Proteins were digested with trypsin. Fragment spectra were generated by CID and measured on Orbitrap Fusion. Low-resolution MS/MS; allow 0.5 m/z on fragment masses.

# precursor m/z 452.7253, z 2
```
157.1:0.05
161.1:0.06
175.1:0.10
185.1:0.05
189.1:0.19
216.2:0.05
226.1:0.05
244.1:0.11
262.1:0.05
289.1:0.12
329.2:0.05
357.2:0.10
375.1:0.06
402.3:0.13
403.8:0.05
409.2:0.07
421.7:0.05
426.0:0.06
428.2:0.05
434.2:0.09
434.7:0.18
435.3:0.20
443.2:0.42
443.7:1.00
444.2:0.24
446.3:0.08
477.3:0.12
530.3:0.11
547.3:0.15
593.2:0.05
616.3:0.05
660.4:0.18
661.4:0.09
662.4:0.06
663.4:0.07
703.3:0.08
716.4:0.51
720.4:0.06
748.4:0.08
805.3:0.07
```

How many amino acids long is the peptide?
Length: 8 residues.

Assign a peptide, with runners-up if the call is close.
1. STGEQLNR [99%]

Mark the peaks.
157.1: y1-18 | 161.1: a2 | 175.1: y1 | 189.1: b2 | 289.1: y2 | 357.2: b4-18 | 375.1: b4 | 402.3: y3 | 409.2: y7^2 | 443.7: precursor-18^2 | 530.3: y4 | 616.3: b6 | 716.4: y6

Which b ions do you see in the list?
b2, b4 and b6.